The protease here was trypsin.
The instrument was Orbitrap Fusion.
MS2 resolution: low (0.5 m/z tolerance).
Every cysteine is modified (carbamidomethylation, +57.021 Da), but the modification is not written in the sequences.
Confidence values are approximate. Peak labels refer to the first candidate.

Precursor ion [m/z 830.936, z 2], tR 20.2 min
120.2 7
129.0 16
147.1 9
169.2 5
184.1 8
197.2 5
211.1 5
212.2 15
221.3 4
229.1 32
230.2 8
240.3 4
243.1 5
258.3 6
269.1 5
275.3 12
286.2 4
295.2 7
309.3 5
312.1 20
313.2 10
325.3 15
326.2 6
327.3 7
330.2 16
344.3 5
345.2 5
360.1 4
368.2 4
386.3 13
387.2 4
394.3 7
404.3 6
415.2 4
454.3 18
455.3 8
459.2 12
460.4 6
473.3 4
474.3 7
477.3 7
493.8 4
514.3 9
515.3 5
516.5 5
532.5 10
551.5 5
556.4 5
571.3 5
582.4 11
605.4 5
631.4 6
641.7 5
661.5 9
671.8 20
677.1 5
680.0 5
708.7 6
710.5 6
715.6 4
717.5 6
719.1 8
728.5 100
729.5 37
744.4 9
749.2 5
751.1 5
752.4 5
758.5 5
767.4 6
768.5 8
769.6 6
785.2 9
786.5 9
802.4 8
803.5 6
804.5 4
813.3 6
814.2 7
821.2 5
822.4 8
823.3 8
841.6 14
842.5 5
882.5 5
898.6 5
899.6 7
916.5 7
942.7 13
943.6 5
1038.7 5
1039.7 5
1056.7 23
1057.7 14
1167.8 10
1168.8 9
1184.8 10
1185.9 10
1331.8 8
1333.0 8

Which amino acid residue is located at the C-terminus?
Lysine (K)

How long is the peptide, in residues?
It contains 14 residues.

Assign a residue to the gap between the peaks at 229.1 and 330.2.
The spacing of 101.1 matches threonine (T), whose residue mass is 101.0.

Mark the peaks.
{"y1 +K": 147.1, "y2 +K": 275.3, "y3 +E": 404.3, "y4 +Q": 532.5, "y5 +V": 631.4, "y6 +P": 728.5, "y7 +I": 841.6, "y8 +T": 942.7, "y9 +N": 1056.7, "y10 +Q": 1184.8, "y11 +F": 1331.8, "b2 +NN": 229.1, "b3 +T": 330.2, "b4 +F": 477.3, "b5 +Q": 605.4, "y2-NH3": 258.3, "y3-H2O": 386.3, "y4-H2O": 514.3, "y6-H2O": 710.5, "y9-H2O": 1038.7, "y9-NH3": 1039.7, "y10-NH3": 1167.8, "b2-H2O": 211.1, "b2-NH3": 212.2, "b3-H2O": 312.1, "b4-H2O": 459.2, "b7-H2O": 802.4, "b8-NH3": 916.5, "imm. F": 120.2, "y3-H2O 13C": 387.2, "y6 13C": 729.5, "y7 13C": 842.5, "y8 13C": 943.6, "y9 13C": 1057.7, "y10-NH3 13C": 1168.8, "y10 13C": 1185.9}

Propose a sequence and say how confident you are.
NNTFQNTIPVQEKK
Match confidence: almost certain
Next best: n/a

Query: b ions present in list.
b2, b3, b4 and b5.

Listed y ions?
y1, y2, y3, y4, y5, y6, y7, y8, y9, y10 and y11.